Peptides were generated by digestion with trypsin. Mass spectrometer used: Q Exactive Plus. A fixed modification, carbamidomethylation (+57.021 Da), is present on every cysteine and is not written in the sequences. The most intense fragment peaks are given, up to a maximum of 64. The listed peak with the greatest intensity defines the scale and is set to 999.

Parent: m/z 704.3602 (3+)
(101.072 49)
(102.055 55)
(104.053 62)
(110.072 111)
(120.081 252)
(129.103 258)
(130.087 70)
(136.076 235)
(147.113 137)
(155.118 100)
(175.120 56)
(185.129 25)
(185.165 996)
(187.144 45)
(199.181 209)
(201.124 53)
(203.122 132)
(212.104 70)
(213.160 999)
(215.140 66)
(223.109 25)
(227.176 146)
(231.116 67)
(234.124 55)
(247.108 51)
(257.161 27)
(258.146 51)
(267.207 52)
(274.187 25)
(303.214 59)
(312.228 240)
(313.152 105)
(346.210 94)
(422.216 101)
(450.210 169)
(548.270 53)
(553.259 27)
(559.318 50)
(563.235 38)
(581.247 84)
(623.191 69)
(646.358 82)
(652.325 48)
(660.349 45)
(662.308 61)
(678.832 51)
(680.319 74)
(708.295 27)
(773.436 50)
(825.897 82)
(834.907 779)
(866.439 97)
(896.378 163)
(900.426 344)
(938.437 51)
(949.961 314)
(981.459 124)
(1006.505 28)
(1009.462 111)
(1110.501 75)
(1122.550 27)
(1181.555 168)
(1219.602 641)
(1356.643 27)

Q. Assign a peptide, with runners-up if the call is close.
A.
1) VLVMPNTHPIISTCSDAQK, very strong

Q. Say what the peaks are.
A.
- 213.16: b2
- 185.17: a2
- 834.91: y15^2
- 1219.60: y11
- 900.43: y16^2
- 949.96: y17^2
- 129.10: y1-H2O
- 312.23: b3
- 199.18: II-CO internal
- 450.21: PNTH internal
- 896.38: y8
- 227.18: II internal
- 147.11: y1
- 203.12: VM-CO internal
- 110.07: immonium H
- 1009.46: y9
- 313.15: PNT internal
- 346.21: y3
- 825.90: y15-H2O^2
- 130.09: y1-NH3
- 212.10: PN internal
- 231.12: VM internal
- 104.05: immonium M
- 201.12: IS internal
- 548.27: y5
- 258.15: y2-NH3
- 678.83: y12^2
- 101.07: immonium Q
- 660.35: PNTHPI internal
- 1006.51: y18^2
- 1122.55: y10
- 553.26: y10-NH3^2
- 257.16: y2-H2O
- 708.30: y6

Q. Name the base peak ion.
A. The peak at m/z 213.160 comes from b2, that is, the first 2 residues (VL), charge 1+.